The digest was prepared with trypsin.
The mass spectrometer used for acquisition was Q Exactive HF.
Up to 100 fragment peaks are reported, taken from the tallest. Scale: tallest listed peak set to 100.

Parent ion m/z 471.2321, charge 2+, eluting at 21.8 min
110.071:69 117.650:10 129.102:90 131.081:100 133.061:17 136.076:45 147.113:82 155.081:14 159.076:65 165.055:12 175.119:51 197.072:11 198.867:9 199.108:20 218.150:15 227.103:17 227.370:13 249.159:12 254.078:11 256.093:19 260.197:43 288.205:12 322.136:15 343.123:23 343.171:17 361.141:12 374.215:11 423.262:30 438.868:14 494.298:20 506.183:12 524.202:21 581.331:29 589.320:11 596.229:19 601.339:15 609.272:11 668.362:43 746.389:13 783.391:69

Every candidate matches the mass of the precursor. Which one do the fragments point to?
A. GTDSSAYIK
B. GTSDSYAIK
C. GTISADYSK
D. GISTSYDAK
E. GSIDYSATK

GTDSSAYIK, option A.

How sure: confident
Peak labels: {"129.102": "y1-H2O", "131.081": "a2", "136.076": "Imm-Y", "147.113": "y1", "159.076": "b2", "256.093": "b3-H2O", "260.197": "y2", "343.123": "b4-H2O", "361.141": "b4", "423.262": "y3", "494.298": "y4", "581.331": "y5", "668.362": "y6", "783.391": "y7"}